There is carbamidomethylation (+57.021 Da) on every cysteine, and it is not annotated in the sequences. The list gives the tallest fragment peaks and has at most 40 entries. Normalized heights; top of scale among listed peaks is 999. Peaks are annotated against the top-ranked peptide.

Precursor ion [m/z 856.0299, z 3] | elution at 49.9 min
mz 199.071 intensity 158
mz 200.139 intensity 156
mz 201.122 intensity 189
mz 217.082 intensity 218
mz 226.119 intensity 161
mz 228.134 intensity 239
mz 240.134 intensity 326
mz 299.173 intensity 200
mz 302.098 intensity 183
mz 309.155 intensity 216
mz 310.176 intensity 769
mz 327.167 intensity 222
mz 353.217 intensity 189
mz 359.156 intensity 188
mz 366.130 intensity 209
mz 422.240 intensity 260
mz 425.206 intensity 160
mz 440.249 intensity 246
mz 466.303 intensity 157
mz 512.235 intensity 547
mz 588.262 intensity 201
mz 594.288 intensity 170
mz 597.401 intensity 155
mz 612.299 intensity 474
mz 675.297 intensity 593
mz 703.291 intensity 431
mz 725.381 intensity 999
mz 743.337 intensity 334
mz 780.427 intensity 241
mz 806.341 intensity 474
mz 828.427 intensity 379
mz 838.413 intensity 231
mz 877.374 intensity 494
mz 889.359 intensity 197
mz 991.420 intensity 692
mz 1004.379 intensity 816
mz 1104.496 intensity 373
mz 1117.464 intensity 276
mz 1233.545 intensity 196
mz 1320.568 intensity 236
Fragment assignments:
m/z 310.176: y2 +YK
m/z 425.206: y3 +D
m/z 512.235: y4 +S
m/z 675.297: y5 +Y
m/z 806.341: y6 +M
m/z 877.374: y7 +A
m/z 991.420: y8 +N
m/z 1104.496: y9 +L
m/z 1233.545: y10 +E
m/z 1320.568: y11 +S
m/z 359.156: b3 +DKD
m/z 588.262: b6 +SAA
m/z 703.291: b7 +D
m/z 889.359: b9 +AD
m/z 1004.379: b10 +D
m/z 1117.464: b11 +L
m/z 226.119: b2-18
m/z 199.071: int. ES-18
m/z 200.139: int. LN-28
m/z 217.082: int. ES
m/z 228.134: int. LN
m/z 299.173: int. LNA
m/z 302.098: int. DAD
m/z 366.130: int. YSD
Candidate sequences: {"DKDSAADADDLESELNAMYSDYK": "confident"}
Formula: C106H160N26O46S
Explained intensity: 63%
Backbone bonds with an ion: 16 of 22
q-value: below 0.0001
Taxon: Saccharomyces cerevisiae
Precursor neutral mass: 2565.068 Da
Order taken from the database: D1-D3, S4-A6, A8-D9, Y22-K23

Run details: The sample was obtained from Saccharomyces cerevisiae. The study asks when and how the nonsense-mediated mRNA decay factors Upf1, Upf2 and Upf3 associate with ribosomes in yeast. FLAG-tagged wild-type and mutant Upf proteins were immunopurified with their bound ribosomes, and the input and immunopurified ribosome fractions were analysed by mass spectrometry. Biological triplicates of each strain were measured in technical triplicate. Conditions of this sample: method: Orbitrap Fusion Lumos, C-terminal FLAG tag dataset. Peptides were generated by digestion with trypsin.